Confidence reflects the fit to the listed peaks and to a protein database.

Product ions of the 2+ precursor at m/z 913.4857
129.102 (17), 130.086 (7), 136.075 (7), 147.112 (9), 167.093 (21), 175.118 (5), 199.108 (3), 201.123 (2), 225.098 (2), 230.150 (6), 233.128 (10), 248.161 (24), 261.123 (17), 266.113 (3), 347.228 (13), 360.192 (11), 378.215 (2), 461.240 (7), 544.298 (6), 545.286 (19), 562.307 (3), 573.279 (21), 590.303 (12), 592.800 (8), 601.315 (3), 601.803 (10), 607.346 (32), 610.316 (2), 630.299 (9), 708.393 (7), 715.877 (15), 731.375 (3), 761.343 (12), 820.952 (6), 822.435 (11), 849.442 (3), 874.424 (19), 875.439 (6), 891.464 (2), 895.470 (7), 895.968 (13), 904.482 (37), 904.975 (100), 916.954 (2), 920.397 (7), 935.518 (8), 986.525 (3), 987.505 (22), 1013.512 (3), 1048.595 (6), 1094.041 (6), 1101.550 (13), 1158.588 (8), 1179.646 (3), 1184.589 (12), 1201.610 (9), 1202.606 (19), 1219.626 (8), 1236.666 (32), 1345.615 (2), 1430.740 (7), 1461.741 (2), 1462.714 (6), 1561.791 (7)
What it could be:
1) QGPLH(+57.02)GMLINTPYVTK: 0.90
Mods: carbamidomethylation on H5
Explained intensity: 81%
Bond coverage: 12 of 15
Observed mass: 1824.957 Da
Order taken from the database: Q1-G2, P3-L4, P12-Y13
Fragment ions: {"129.102": "y1-H2O", "130.086": "y1-NH3", "136.075": "imm(Y)", "147.112": "y1", "199.108": "internal TP", "201.123": "internal VT", "230.150": "y2-H2O", "233.128": "internal PY-CO", "248.161": "y2", "261.123": "internal PY", "266.113": "b3-NH3", "347.228": "y3", "360.192": "internal PYV", "378.215": "b4-H2O", "461.240": "internal TPYV", "562.307": "a5", "573.279": "b5-NH3", "590.303": "b5", "601.315": "b11-H2O++", "601.803": "b11-NH3++", "607.346": "y5", "610.316": "b11++", "630.299": "b6-NH3", "708.393": "y6", "715.877": "y12++", "731.375": "b13-H2O++", "761.343": "b7-NH3", "820.952": "y14++", "822.435": "y7", "874.424": "b8-NH3", "904.482": "precursor-H2O++", "904.975": "precursor-NH3++", "935.518": "y8", "986.525": "b9-H2O", "987.505": "b9-NH3", "1048.595": "y9", "1101.550": "b10-NH3", "1179.646": "y10", "1201.610": "b11-H2O", "1202.606": "b11-NH3", "1219.626": "b11", "1236.666": "y11", "1430.740": "y12", "1461.741": "b13-H2O", "1462.714": "b13-NH3", "1561.791": "b14-NH3"}

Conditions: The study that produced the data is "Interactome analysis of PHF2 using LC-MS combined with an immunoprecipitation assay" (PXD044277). In terms of species, the sample is from Homo sapiens. HepG2 cells transfected with Flag/SBP-PHF2; anti-Flag or streptavidin affinity pull-down; SDS-PAGE, in-gel reduction, alkylation and trypsin digestion; nanoLC (Easy nLC-1000) Q Exactive, data-dependent top-20 MS/MS, 70 min gradient. The sample: strain: HepG2; material: cells; genotype: overexpression of Flag/SBP-tagged PHF2; extract: streptavidin affinity pull-down; treatment: bait: Flag/SBP-PHF2. The sample was digested using trypsin. Tandem mass spectra were obtained on Q Exactive by means of HCD fragmentation.